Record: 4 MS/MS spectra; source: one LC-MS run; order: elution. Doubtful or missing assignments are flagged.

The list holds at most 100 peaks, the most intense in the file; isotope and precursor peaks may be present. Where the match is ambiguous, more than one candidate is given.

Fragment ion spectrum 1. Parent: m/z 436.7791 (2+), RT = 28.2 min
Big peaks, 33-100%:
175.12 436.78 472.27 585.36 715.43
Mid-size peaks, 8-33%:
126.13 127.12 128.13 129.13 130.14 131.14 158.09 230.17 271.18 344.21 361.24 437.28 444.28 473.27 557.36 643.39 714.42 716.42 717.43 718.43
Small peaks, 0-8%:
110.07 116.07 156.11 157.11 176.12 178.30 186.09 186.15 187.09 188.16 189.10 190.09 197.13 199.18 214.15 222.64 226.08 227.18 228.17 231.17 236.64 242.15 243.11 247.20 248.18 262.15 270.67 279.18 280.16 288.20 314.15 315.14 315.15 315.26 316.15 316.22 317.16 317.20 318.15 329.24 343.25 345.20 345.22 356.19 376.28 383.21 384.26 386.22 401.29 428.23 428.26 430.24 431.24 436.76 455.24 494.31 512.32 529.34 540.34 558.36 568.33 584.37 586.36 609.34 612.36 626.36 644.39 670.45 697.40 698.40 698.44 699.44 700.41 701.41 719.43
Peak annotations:
175.12	y(1)
288.20	y(2)
401.29	y(3)
472.27	b(4)
236.64	b(4)++
585.36	b(5)
698.44	b(6)
157.11	y(1)-H2O
158.09	y(1)-NH3
271.18	y(2)-NH3
384.26	y(3)-NH3
455.24	b(4)-NH3
568.33	b(5)-NH3
444.28	a(4)
557.36	a(5)
670.45	a(6)
428.26	p-NH3++
436.78	p++
199.18	internal-LL-CO
227.18	internal-LL
126.13	reporter
127.12	reporter
128.13	reporter
129.13	reporter
130.14	reporter
131.14	reporter
176.12	y(1) isotope
437.28	p++ isotope
473.27	b(4) isotope
558.36	a(5) isotope
586.36	b(5) isotope
699.44	b(6) isotope
Rank 1: MALRLLR, more likely than not, 65%; anything else, less likely, 35%

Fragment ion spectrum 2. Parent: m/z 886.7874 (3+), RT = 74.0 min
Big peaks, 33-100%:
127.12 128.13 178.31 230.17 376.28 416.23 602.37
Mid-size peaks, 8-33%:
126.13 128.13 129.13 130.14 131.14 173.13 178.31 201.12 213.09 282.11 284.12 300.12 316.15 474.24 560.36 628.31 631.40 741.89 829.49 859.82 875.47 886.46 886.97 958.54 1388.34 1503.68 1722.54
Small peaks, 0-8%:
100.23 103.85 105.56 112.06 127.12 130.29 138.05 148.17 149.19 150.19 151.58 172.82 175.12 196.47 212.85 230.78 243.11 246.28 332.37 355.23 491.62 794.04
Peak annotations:
376.28	y(1)
560.36	y(3)
631.40	y(4)
875.47	y(6)
1503.68	y(11)
416.23	b(2)
628.31	b(4)
741.89	b(10)++
284.12	internal-PDA
230.17	whole tag
126.13	reporter
127.12	reporter
127.12	reporter
128.13	reporter
128.13	reporter
129.13	reporter
130.14	reporter
131.14	reporter
Rank 1: [TMT6plex]-ADPDAVK[TMT6plex]PDDWDEDAPSK[TMT6plex], highly likely, 90%
Protein: Calnexin (Canx, P35564); Peptide ends: one end was not made by the enzyme

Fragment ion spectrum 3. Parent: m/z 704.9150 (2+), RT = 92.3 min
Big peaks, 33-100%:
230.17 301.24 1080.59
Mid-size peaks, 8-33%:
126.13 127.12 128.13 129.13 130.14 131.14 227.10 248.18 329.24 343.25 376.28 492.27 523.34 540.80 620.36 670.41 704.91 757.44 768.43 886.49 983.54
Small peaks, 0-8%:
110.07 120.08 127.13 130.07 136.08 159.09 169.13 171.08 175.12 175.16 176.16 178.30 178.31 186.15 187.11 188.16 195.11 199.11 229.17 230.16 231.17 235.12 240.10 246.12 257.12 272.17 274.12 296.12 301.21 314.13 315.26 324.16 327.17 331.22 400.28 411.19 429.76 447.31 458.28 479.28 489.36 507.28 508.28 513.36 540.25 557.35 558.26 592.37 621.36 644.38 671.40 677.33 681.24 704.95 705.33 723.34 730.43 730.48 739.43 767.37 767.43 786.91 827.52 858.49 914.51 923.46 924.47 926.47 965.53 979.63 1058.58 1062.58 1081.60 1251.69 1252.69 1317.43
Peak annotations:
376.28	y(1)
670.41	y(3)
757.44	y(4)
983.54	y(6)
492.27	y(6)++
1080.59	y(7)
540.80	y(7)++
329.24	b(1)
523.34	b(3)
886.49	b(6)
739.43	y(4)-H2O
965.53	y(6)-H2O
1062.58	y(7)-H2O
301.24	a(1)
858.49	a(6)
195.11	internal-PP
199.11	internal-PE-CO
227.10	internal-PE
296.12	internal-PES-H2O
314.13	internal-PES
324.16	internal-PPE
411.19	internal-PPES
558.26	internal-PPESF
705.33	internal-PPESFF
120.08	imm. F
230.17	whole tag
126.13	reporter
127.12	reporter
127.13	reporter
128.13	reporter
129.13	reporter
130.14	reporter
131.14	reporter
231.17	whole tag isotope
1081.60	y(7) isotope
Rank 1: [TMT6plex]-VPPESFFK[TMT6plex], almost certain, 99%
Protein: Mucin-2 (Fcgbp, E9Q9C6); Peptide ends: one end was not made by the enzyme

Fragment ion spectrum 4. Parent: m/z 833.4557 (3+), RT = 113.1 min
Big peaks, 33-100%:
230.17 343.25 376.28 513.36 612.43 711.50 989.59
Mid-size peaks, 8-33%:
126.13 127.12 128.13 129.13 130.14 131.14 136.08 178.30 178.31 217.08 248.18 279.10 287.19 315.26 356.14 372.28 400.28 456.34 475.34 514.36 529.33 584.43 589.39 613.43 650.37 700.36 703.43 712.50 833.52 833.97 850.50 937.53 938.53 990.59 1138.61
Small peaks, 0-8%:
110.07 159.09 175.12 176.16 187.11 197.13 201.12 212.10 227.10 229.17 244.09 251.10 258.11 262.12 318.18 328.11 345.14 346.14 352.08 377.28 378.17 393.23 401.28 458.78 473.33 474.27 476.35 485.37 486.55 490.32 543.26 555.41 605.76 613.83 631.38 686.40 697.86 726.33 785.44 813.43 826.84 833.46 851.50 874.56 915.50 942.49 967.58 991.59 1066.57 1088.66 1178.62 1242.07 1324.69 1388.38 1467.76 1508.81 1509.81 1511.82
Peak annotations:
376.28	y(1)
475.34	y(2)
589.39	y(3)
703.43	y(4)
850.50	y(5)
937.53	y(6)
1066.57	y(7)
700.36	y(16)+++
287.19	b(1)
400.28	b(2)
513.36	b(3)
612.43	b(4)
711.50	b(5)
874.56	b(6)
989.59	b(7)
1088.66	b(8)
686.40	y(4)-NH3
372.28	a(2)
485.37	a(3)
584.43	a(4)
833.46	p+++
201.12	internal-VT
217.08	internal-TD
244.09	internal-DQ
251.10	internal-YD-CO
258.11	internal-QE
262.12	internal-FN
279.10	internal-YD
345.14	internal-TDQ
378.17	internal-VYD
136.08	imm. Y
230.17	whole tag
126.13	reporter
127.12	reporter
128.13	reporter
129.13	reporter
130.14	reporter
131.14	reporter
377.28	y(1) isotope
401.28	b(2) isotope
476.35	y(2) isotope
514.36	b(3) isotope
613.43	b(4) isotope
712.50	b(5) isotope
851.50	y(5) isotope
938.53	y(6) isotope
990.59	b(7) isotope
991.59	b(7) 2nd isotope
Rank 1: [TMT6plex]-GIIVVYDVTDQESFNNVK[TMT6plex], almost certain, 99%
Protein: Ras-related protein Rab-1A (Rab1a, P62821); Peptide ends: one end was not made by the enzyme

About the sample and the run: Sample species: Mus musculus. The sample: material: jejunal tissue. Digestion: trypsin. Tandem mass spectra were obtained on Orbitrap Fusion Lumos by means of HCD fragmentation.